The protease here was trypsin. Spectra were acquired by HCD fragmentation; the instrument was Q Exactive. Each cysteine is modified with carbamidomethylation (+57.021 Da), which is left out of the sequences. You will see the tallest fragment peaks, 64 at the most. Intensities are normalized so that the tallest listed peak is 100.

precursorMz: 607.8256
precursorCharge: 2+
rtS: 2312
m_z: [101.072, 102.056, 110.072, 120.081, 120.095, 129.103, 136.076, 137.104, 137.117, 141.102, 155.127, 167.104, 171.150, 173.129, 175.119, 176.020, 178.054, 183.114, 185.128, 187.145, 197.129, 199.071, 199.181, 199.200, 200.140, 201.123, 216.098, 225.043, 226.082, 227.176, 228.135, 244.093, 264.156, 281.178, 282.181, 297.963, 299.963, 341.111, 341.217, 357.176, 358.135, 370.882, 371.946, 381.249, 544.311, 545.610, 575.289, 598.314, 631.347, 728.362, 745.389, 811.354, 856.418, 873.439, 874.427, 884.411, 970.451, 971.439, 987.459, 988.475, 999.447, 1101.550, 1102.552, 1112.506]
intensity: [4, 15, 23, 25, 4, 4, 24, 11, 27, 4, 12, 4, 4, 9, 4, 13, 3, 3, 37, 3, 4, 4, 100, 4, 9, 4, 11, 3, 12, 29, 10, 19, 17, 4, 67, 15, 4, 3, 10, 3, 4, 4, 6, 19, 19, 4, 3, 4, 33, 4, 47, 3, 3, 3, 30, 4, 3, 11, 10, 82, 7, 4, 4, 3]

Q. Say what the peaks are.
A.
- 199.181: a2
- 988.475: y8
- 282.181: y2
- 745.389: y6
- 185.128: y1
- 631.347: y5
- 874.427: y7
- 227.176: b2
- 136.076: imm Y
- 381.249: y3
- 244.093: NE internal
- 544.311: y4
- 102.056: imm E
- 226.082: NE-H2O internal
- 216.098: NE-CO internal
- 971.439: y8-NH3
- 341.217: b3
- 228.135: LN internal
- 200.140: LN-CO internal
- 1102.552: y9+i
- 358.135: NEN internal
- 728.362: y6-NH3
- 197.129: VP internal
- 1101.550: y9
- 357.176: LNE internal
- 856.418: y7-H2O

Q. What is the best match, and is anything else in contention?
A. LLNENSYVPR[+10.0083]
Confidence in the match: 99%
Other possibilities: nothing close